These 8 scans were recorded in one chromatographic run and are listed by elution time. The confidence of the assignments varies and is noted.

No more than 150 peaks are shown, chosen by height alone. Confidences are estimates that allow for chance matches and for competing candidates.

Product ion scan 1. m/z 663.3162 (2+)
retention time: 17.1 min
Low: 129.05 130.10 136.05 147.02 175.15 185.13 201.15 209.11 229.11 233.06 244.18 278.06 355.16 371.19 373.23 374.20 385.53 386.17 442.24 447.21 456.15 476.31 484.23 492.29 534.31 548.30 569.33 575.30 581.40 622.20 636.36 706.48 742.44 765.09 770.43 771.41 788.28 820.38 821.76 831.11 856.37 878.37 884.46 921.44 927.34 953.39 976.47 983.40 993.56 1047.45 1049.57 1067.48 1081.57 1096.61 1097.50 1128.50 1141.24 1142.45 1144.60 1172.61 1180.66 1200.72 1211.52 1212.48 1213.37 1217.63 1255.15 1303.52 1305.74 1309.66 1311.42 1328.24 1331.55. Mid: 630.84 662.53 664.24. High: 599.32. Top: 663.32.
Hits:
1. IDCDLEGHPTPK at M+1 | 99%
Explained peaks: 147.02: y1; 244.18: y2; 442.24: y4; 636.36: y6; 878.37: y8; 993.56: y9; 1096.61: y10; 1211.52: y11; 229.11: b2; 447.21: b4; 1081.57: b10; 129.05: y1-H2O; 976.47: y9-NH3; 201.15: a2; 1097.50: y10 iso1; 1212.48: y11 iso1

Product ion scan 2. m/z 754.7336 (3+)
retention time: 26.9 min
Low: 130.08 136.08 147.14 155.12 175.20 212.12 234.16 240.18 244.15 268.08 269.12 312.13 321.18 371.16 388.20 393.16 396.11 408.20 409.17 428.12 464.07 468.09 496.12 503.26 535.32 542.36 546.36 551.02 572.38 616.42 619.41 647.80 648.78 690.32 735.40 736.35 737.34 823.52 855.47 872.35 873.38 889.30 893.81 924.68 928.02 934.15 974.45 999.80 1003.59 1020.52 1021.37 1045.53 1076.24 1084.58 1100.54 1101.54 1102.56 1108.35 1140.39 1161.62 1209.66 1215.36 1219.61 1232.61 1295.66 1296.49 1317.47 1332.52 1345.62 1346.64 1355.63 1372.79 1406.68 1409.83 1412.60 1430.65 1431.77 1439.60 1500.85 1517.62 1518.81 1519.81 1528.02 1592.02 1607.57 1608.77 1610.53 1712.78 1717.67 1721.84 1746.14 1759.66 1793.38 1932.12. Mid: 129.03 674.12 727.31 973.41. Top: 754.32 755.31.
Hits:
1. GPLKPNAGPGGGGTQTQQIN(+0.98)QLK | 90%
2. GPLKPNAGPGGGGTQTQQINQ(+0.98)LK | 5%
Explained peaks for the first candidate: 147.14: y1; 388.20: y3; 503.26: y4; 616.42: y5; 973.41: y8; 1101.54: y9; 1430.65: y14; 934.15: y19²⁺; 155.12: b2; 268.08: b3; 396.11: b4; 735.40: b8; 889.30: b10; 1003.59: b12; 1161.62: b14; 1518.81: b17; 1759.66: b19; 129.03: y1-H2O; 371.16: y3-NH3; 727.31: y6-NH3; 855.47: y7-NH3; 1084.58: y9-NH3; 1355.63: y13-H2O; 1412.60: y14-H2O; 1045.53: y21-H2O²⁺; 572.38: b14-H2O²⁺; 1372.79: b16-H2O; 1500.85: b17-H2O; 240.18: a3; 974.45: y8 iso1; 1102.56: y9 iso1; 1519.81: b17 iso1

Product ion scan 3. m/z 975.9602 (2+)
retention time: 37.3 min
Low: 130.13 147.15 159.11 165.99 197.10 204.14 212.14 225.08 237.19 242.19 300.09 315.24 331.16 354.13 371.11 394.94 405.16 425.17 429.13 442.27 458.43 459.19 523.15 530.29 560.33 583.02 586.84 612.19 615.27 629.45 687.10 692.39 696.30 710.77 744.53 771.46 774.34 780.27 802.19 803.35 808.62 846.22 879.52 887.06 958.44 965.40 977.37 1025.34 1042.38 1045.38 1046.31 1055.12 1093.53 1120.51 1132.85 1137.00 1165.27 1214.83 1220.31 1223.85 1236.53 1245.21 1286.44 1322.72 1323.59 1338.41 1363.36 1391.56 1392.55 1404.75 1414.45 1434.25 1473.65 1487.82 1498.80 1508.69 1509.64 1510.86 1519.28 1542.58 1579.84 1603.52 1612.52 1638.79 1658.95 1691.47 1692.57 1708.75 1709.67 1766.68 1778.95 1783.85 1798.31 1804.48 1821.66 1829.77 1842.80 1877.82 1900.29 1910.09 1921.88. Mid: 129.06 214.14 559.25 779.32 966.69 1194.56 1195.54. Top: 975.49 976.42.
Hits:
1. QLEAWQTQSVSGTEEEK at M+1 | 99%
Explained peaks: 147.15: y1; 405.16: y3; 692.39: y6; 779.32: y7; 965.40: y9; 1093.53: y10; 1194.56: y11; 1322.72: y12; 1508.69: y13; 1579.84: y14; 1708.75: y15; 242.19: b2; 371.11: b3; 442.27: b4; 129.06: y1-H2O; 225.08: b2-NH3; 354.13: b3-NH3; 425.17: b4-NH3; 214.14: a2; 966.69: precursor-H2O²⁺; 159.11: Imm-W; 780.27: y7 iso1; 1195.54: y11 iso1; 1323.59: y12 iso1; 1509.64: y13 iso1; 1709.67: y15 iso1

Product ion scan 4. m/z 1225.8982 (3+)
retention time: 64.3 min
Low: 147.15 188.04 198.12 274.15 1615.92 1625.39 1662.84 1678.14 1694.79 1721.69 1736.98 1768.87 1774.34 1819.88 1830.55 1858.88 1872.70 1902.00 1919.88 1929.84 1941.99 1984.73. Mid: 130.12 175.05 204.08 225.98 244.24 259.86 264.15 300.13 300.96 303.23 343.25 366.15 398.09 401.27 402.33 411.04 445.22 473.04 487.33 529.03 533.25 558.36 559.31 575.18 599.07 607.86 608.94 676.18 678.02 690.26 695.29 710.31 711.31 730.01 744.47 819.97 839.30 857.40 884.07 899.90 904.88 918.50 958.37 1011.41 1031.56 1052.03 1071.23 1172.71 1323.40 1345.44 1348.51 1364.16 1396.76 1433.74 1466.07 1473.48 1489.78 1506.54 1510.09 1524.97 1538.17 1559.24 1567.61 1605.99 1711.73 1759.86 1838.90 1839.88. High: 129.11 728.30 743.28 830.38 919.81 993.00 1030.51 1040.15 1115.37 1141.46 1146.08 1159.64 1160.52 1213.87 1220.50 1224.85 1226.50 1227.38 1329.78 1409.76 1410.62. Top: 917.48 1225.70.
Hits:
1. GAGGGQNDAEGDQINASKGEEEAGCVAEISSPLTEGVK at M+1 | 85%
Explained peaks: 147.15: y1; 303.23: y3; 533.25: y5; 743.28: y7; 830.38: y8; 917.48: y9; 1030.51: y10; 1159.64: y11; 1329.78: y13; 1489.78: y15; 1146.08: y23²⁺; 1409.76: y28²⁺; 1510.09: y30²⁺; 1567.61: y31²⁺; 300.13: b5; 728.30: b9; 857.40: b10; 1929.84: y19-H2O; 710.31: b9-H2O; 839.30: b10-H2O; 1011.41: b12-H2O; 129.11: b2 or y1-H2O; 744.47: y7 iso1; 918.50: y9 iso1; 1031.56: y10 iso1

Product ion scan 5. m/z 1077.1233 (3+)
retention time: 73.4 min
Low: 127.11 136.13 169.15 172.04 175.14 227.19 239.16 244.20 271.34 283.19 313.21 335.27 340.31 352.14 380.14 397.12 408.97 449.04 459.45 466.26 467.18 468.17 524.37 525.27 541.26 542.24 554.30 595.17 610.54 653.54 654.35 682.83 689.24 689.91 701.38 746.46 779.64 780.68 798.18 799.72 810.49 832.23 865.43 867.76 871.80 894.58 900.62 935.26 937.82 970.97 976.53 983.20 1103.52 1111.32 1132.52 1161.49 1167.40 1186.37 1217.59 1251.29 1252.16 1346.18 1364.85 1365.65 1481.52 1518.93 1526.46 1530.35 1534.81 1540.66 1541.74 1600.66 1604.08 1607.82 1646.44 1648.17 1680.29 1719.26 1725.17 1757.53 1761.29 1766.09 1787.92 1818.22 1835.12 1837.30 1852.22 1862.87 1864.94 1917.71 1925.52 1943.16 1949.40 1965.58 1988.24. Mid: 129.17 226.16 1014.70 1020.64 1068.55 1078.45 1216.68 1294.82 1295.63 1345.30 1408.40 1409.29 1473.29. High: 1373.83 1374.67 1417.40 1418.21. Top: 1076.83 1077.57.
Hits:
1. GGGPQSGTSCPEGM(+15.99)ED(-18.01)FCNASGNMTFQPIRR | 75%
2. GGGPQSGTSCPEGM(+15.99)E(-18.01)DFCNASGNMTFQPIRR | 5%
3. GGGPQSGTSCPE(-18.01)GM(+15.99)EDFCNASGNMTFQPIRR | 5%
Explained peaks for the first candidate: 175.14: y1; 335.27: y5²⁺; 408.97: y6²⁺; 459.45: y7²⁺; 610.54: y10²⁺; 689.24: y12²⁺; 746.46: y13²⁺; 871.80: y15²⁺; 1251.29: y22²⁺; 1294.82: y23²⁺; 1373.83: y25²⁺; 1417.40: y26²⁺; 1481.52: y27²⁺; 172.04: b3; 397.12: b5; 832.23: b10; 313.21: y2-H2O; 900.62: y7-NH3; 1364.85: y25-H2O²⁺; 380.14: b5-NH3; 466.26: b6-H2O; 701.38: a9; 1345.30: y24²⁺ or b27²⁺; 1408.40: y26-H2O²⁺ or y26-NH3²⁺

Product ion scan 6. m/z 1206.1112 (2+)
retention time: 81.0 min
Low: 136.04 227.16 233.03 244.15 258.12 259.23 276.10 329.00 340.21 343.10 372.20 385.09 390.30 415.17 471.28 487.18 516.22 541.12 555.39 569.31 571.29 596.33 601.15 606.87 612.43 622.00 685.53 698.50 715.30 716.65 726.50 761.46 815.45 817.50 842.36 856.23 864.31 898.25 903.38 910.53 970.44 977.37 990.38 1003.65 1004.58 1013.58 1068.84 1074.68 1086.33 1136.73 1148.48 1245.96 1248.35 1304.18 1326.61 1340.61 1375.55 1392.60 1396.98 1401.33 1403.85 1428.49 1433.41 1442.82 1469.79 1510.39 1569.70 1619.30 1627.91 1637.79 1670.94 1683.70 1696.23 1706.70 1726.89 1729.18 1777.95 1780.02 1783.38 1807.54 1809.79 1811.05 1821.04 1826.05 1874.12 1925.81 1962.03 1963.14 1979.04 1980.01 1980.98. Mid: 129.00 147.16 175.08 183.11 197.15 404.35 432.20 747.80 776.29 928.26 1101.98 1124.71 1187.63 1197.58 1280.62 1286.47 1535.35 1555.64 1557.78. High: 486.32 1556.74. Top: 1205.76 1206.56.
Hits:
1. KGFVPNMQVEGVFYVNDPLEK at M+1 | 98%
Explained peaks: 147.16: y1; 276.10: y2; 486.32: y4; 601.15: y5; 715.30: y6; 977.37: y8; 1124.71: y9; 612.43: y10²⁺; 1280.62: y11; 1979.04: y17; 432.20: b4; 1187.63: b11; 1809.79: b16; 129.00: y1-H2O; 258.12: y2-H2O; 372.20: y3-NH3; 1392.60: y12-NH3; 1962.03: y17-NH3; 415.17: b4-NH3; 404.35: a4; 1197.58: precursor-NH3²⁺; 136.04: Imm-Y; 487.18: y4 iso1; 1963.14: y17-NH3 iso1; 1980.01: y17 iso1

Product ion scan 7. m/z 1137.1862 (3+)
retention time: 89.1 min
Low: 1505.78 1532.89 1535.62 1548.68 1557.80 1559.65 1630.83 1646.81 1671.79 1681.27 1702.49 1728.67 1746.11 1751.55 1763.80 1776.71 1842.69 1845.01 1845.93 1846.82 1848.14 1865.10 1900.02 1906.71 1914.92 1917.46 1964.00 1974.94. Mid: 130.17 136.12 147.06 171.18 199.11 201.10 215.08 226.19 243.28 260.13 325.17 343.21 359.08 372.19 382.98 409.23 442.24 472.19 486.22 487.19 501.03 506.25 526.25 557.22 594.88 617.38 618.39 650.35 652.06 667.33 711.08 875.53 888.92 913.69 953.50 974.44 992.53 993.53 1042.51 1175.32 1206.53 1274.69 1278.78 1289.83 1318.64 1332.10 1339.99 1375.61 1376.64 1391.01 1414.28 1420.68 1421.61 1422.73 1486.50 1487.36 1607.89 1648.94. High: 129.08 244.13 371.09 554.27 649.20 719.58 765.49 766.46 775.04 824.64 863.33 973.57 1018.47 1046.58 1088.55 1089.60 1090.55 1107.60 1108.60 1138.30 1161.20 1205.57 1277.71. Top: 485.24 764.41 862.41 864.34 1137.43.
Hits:
1. PTGDYDSKPSWADQVEEEGIDVEPLS(+79.97)PQIK | 99%
Explained peaks: 147.06: y1; 260.13: y2; 485.24: y4; 243.28: y4²⁺; 862.41: y7; 1090.55: y9; 1205.57: y10; 1318.64: y11; 1375.61: y12; 1088.55: y19²⁺; 199.11: b2; 371.09: b4; 649.20: b6; 864.34: b8; 1420.68: b13; 711.08: b13²⁺; 1548.68: b14; 775.04: b14²⁺; 824.64: b15²⁺; 1776.71: b16; 888.92: b16²⁺; 953.50: b17²⁺; 1046.58: b19²⁺; 1274.69: b23²⁺; 129.08: y1-H2O; 554.27: y5-H3PO4; 667.33: y6-H3PO4; 764.41: y7-H3PO4; 992.53: y9-H3PO4; 1107.60: y10-H3PO4; 1277.71: y12-H3PO4; 1535.62: y14-H3PO4; 1763.80: y16-H3PO4; 1332.10: y24-H3PO4²⁺; 1607.89: y29-H3PO4²⁺; 1414.28: b26-H3PO4²⁺; 171.18: a2; 136.12: Imm-Y; 372.19: b4 iso1; 486.22: y4 iso1; 650.35: b6 iso1; 765.49: y7-H3PO4 iso1; 863.33: y7 iso1; 1278.78: y12-H3PO4 iso1

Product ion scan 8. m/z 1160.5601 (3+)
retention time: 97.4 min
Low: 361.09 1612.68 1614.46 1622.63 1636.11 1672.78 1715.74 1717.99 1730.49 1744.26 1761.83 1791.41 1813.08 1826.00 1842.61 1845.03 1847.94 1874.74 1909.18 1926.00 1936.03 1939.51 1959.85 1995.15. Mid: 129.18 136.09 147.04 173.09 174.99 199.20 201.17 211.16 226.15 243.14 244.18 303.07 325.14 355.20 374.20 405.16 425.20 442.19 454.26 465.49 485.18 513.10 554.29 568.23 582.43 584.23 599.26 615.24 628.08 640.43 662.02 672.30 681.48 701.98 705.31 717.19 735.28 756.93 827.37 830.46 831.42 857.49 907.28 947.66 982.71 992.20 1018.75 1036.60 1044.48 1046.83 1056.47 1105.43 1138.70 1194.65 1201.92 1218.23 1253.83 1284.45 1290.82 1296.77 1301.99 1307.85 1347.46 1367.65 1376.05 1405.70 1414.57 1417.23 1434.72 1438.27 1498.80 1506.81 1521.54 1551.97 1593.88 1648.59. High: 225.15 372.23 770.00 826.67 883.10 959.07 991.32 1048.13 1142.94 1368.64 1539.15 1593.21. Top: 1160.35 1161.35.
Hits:
1. SHFIDKETGQEHELIESMPLLEWFANSYK at M+1 | 99%
Explained peaks: 147.04: y1; 199.20: y3²⁺; 582.43: y5; 1044.48: y8; 1367.65: y11; 1498.80: y12; 1036.60: y26³⁺; 225.15: b2; 372.23: b3; 485.18: b4; 243.14: b4²⁺; 857.49: b7; 705.31: b12²⁺; 770.00: b13²⁺; 826.67: b14²⁺; 883.10: b15²⁺; 947.66: b16²⁺; 991.32: b17²⁺; 1056.47: b18²⁺; 1105.43: b19²⁺; 1218.23: b21²⁺; 129.18: y1-H2O; 1376.05: b23²⁺ or y23²⁺; 136.09: Imm-Y

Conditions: The analysed material came from Xenopus laevis. Sample conditions: material: egg extract; extract: biotinylated H3.3 N-terminal tail peptide pull-down, streptavidin beads. Digestion of the proteins employed trypsin. Acquisition details: instrument Orbitrap Fusion, fragmentation HCD. Fragment masses are of low resolution, good to about 0.5 m/z.